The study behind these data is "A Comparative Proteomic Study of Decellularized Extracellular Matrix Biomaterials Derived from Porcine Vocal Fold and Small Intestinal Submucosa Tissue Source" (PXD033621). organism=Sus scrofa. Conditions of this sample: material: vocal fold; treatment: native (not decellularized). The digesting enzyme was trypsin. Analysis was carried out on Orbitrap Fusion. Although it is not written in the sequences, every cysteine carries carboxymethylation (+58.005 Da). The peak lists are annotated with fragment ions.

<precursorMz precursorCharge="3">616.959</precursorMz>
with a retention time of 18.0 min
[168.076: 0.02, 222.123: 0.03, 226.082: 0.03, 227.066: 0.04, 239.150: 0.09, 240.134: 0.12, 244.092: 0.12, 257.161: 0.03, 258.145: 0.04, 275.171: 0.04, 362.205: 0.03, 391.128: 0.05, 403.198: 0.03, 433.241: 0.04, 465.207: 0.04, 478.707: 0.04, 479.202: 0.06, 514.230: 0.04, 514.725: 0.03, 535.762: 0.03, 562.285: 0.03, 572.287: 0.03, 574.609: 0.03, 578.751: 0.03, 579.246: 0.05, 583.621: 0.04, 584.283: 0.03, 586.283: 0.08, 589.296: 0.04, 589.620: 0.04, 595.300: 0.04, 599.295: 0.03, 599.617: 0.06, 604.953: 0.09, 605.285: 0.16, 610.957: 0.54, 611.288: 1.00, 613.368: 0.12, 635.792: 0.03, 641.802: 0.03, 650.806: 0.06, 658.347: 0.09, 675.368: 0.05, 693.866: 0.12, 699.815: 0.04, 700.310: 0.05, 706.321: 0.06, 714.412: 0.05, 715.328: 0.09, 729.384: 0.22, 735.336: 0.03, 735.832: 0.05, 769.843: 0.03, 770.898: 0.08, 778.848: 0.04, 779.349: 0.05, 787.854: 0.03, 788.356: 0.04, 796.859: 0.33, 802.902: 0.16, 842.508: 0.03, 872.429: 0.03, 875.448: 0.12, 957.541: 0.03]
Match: unassigned